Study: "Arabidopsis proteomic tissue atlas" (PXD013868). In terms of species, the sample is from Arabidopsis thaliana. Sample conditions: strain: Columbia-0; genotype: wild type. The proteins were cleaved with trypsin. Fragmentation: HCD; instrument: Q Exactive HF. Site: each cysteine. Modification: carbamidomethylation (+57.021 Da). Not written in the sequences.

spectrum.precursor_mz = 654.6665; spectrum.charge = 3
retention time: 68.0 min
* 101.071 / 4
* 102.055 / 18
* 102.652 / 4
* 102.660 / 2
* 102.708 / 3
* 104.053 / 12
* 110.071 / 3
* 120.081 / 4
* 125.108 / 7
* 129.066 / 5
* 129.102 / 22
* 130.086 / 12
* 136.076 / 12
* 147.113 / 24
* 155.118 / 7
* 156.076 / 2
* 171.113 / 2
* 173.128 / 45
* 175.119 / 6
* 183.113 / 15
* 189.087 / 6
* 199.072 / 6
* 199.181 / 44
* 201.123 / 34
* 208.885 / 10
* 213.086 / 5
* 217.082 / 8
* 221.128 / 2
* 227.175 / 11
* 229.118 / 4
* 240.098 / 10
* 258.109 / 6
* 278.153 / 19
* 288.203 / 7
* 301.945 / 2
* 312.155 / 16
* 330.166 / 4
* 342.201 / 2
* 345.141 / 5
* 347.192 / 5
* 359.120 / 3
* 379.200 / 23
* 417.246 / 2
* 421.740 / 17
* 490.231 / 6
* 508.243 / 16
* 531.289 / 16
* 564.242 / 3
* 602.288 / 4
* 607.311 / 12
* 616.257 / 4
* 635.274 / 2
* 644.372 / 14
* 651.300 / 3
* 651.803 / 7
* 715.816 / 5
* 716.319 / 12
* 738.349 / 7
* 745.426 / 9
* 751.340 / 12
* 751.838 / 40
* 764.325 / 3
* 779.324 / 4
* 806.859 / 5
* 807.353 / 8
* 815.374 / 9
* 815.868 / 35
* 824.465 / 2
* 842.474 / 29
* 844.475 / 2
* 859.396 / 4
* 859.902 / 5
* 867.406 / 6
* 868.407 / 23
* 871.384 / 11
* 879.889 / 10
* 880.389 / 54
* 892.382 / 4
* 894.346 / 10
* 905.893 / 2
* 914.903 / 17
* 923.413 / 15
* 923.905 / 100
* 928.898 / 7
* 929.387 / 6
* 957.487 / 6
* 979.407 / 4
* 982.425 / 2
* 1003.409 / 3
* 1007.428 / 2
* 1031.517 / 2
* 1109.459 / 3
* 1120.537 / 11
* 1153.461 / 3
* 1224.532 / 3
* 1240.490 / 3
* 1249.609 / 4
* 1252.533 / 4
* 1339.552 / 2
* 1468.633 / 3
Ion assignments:
- 199.18: a2+
- 842.47: y7+
- 868.41: y14++
- 102.06: immonium E
- 421.74: y7++
- 531.29: y4+
- 644.37: y5+
- 136.08: immonium Y
- 227.18: b2+
- 745.43: y6+
- 288.20: y2+
- 175.12: y1+
- 859.90: y14-NH3++
- 1249.61: y10+
- 651.30: b11-NH3++
- 359.12: int(DNE)
- 417.25: y3+
- 342.20: b3+
- 824.47: y7-H2O+
Candidate sequences:
1. LIDNEKEYDPTLNELR: 0.99
Mods: none
Calculated monoisotopic mass: 1960.9742 Da
Precursor mass error: +1.8 ppm
Intensity explained: 21%
Measured neutral mass: 1960.978 Da